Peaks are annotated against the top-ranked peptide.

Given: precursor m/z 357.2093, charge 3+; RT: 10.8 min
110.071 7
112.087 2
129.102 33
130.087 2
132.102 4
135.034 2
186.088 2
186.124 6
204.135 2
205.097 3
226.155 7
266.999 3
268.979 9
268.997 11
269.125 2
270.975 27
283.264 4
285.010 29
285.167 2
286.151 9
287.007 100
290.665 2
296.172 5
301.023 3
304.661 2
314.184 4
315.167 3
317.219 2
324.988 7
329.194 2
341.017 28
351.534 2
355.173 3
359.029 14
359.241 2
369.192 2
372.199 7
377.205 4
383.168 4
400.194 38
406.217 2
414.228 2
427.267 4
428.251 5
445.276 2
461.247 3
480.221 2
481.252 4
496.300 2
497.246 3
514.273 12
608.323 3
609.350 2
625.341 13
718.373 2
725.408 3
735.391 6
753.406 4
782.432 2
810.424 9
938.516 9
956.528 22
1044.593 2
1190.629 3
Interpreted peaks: 112.087 imm(R-NH3), 132.102 y1, 304.661 b5-NH3++, 317.219 y3, 351.534 prec-NH3+++, 377.205 b6++, 427.267 y4-H2O, 428.251 y4-NH3, 445.276 y4, 461.247 b8-NH3++, 480.221 b4-NH3, 497.246 b4, 608.323 b5-NH3, 625.341 b5, 725.408 a6, 735.391 b6-H2O, 753.406 b6, 782.432 y7-NH3, 810.424 b7, 938.516 b8
Best candidate: RNPEKQGKL
Certainty: 85%
Elemental formula: C45H80N16O14; Calculated mass: 1068.6040 Da; Intensity explained: 16%; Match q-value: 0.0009; Protein: Proprotein convertase subtilisin/kexin type 6 (PCSK6, P29122); Protein positions: 614-622; Organism: Homo sapiens; Observed mass: 1068.606 Da; Residues the ladder does not order: R1-E4

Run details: Sample origin: Homo sapiens. Experimental condition: material: primary tumor tissue (large intestine); clinical group: colorectal adenocarcinoma; extract: HLA class I peptides (W6/32 immunoprecipitation). No protease step here; the peptides were measured undigested. Mass spectrometer: Orbitrap Ascend.